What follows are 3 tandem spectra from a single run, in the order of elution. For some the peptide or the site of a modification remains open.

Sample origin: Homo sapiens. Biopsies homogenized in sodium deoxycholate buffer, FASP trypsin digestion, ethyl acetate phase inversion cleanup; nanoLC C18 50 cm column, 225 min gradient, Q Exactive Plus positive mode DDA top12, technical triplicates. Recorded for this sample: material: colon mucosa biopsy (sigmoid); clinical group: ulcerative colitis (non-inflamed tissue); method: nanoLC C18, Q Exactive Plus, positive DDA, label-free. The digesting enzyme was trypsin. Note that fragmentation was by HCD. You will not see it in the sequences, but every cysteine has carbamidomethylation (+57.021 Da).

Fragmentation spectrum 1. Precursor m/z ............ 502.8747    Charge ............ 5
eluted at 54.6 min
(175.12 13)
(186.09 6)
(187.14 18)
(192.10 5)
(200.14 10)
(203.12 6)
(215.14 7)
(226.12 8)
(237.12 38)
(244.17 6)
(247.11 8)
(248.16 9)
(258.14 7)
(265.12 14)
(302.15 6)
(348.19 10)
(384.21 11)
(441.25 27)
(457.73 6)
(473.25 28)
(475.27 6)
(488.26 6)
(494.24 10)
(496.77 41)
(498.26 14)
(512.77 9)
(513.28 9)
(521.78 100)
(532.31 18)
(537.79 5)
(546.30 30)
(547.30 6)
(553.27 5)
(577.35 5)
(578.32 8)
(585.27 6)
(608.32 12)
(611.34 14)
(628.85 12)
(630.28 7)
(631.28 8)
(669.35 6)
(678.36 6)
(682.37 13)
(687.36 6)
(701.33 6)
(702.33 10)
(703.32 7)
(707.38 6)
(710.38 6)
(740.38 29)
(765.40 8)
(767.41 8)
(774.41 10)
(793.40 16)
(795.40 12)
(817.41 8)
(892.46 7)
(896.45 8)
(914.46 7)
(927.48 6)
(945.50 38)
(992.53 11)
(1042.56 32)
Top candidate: AKGQPREPQVYTLPPSRDELTK
Estimated confidence: 90%
Calculated monoisotopic mass: 2509.3289 Da
Precursor mass error: +3.3 ppm
Neutral mass: 2509.337 Da
Order not shown by the fragments: A1-K2, G3-E7, P8-Q9, P15-L20, T21-K22
Annotation: 248.16 (y(2)) | 945.50 (y(8)) | 473.25 (y(8) 2+) | 1042.56 (y(9)) | 521.78 (y(9) 2+) | 348.19 (y(9) 3+) | 578.32 (y(10) 2+) | 628.85 (y(11) 2+) | 710.38 (y(12) 2+) | 200.14 (b(2)) | 767.41 (b(7)) | 384.21 (b(7) 2+) | 992.53 (b(9)) | 496.77 (b(9) 2+) | 546.30 (b(10) 2+) | 678.36 (b(12) 2+) | 927.48 (y(8)-H2O) | 512.77 (y(9)-H2O 2+) | 488.26 (b(9)-NH3 2+) | 537.79 (b(10)-NH3 2+) | 669.35 (b(12)-H2O 2+) | 774.41 (b(14)-H2O 2+) | 186.09 (internal-GQ) | 187.14 (internal-TL-CO) | 215.14 (internal-TL) | 226.12 (internal-QP) | 237.12 (internal-YT-CO) | 247.11 (internal-YT-H2O) | 265.12 (internal-YT) | 553.27 (internal-PPSRD) | 585.27 (internal-PSRDE) | 608.32 (internal-PREPQ) | 707.38 (internal-PREPQV) | 513.28 (y(9)-H2O 2+ M+1)

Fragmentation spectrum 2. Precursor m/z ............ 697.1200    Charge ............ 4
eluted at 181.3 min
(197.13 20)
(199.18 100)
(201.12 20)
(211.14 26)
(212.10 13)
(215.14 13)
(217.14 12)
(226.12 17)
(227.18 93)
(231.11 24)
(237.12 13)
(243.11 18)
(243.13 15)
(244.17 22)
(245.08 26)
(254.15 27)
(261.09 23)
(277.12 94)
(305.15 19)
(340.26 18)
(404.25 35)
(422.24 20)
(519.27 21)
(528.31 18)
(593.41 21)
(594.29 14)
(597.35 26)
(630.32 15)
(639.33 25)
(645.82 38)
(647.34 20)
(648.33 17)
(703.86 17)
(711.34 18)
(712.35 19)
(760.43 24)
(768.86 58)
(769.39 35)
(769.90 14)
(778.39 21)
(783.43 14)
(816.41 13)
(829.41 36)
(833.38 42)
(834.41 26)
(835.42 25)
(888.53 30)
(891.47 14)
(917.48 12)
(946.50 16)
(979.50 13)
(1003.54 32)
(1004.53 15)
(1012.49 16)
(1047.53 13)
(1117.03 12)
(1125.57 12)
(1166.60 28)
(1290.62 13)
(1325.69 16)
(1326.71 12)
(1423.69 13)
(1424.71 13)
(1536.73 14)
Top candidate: LILPVGPAGGNQMLEQYDKLQDGSIK picked at isotope +1
Estimated confidence: 70%
Could also be: LILPVGPAGGN[Deamidated]QMLEQYDKLQDGSIK (confidence 5%); LILPVGPAGGNQMLEQ[Deamidated]YDKLQDGSIK (confidence 5%)
Neutral mass: 2784.451 Da (M+1 peak)
Annotation for the first candidate: 404.25 (y(4)) | 519.27 (y(5)) | 647.34 (y(6)) | 760.43 (y(7)) | 888.53 (y(8)) | 1003.54 (y(9)) | 1166.60 (y(10)) | 1423.69 (y(12)) | 712.35 (y(12) 2+) | 834.41 (y(14) 2+) | 1012.49 (y(18) 2+) | 227.18 (b(2)) | 340.26 (b(3)) | 593.41 (b(6)) | 630.32 (y(6)-NH3) | 639.33 (y(11)-NH3 2+) | 703.86 (y(12)-NH3 2+) | 1004.53 (b(19)-NH3 2+) | 199.18 (a(2)) | 226.12 (internal-GPA) | 254.15 (internal-PVG) | 422.24 (internal-PVGPA)

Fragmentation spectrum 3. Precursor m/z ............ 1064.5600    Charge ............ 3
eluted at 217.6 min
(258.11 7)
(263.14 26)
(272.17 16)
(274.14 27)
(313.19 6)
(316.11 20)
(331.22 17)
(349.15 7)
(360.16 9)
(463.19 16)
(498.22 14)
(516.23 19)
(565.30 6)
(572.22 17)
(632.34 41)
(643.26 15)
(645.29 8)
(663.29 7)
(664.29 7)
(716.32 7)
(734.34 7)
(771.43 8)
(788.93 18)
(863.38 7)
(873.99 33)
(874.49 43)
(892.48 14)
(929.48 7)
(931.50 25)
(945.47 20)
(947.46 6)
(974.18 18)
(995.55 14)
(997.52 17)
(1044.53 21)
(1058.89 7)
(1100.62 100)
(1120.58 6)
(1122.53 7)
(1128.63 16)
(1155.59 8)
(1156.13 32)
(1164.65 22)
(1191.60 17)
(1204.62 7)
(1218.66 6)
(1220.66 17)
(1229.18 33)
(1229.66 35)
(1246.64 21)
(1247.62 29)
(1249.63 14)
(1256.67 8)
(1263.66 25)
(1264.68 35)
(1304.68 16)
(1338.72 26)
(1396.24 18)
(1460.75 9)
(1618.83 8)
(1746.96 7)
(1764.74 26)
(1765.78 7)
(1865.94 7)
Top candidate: SLAEDFAEQPIKDAVITVPVFFNQAERR picked at isotope +1
Estimated confidence: 85%
Calculated monoisotopic mass: 3189.6459 Da
Neutral mass: 3190.658 Da (M+1 peak)
Order not shown by the fragments: S1-L2, E4-D5, P10-I11, A14-V15, I16-V18, P19-E26
Annotation: 331.22 (y(2)) | 1263.66 (y(10)) | 632.34 (y(10) 2+) | 788.93 (y(13) 2+) | 1746.96 (y(15)) | 873.99 (y(15) 2+) | 931.50 (y(16) 2+) | 995.55 (y(17) 2+) | 1100.62 (y(19) 2+) | 1164.65 (y(20) 2+) | 1229.18 (y(21) 2+) | 1264.68 (y(22) 2+) | 997.52 (y(26) 3+) | 272.17 (b(3)) | 516.23 (b(5)) | 663.29 (b(6)) | 734.34 (b(7)) | 863.38 (b(8)) | 1246.64 (y(10)-NH3) | 1156.13 (y(20)-NH3 2+) | 1220.66 (y(21)-NH3 2+) | 498.22 (b(5)-H2O) | 645.29 (b(6)-H2O) | 716.32 (b(7)-H2O) | 258.11 (internal-EQ) | 316.11 (internal-AED) | 463.19 (internal-AEDF) | 874.49 (y(15) 2+ M+1)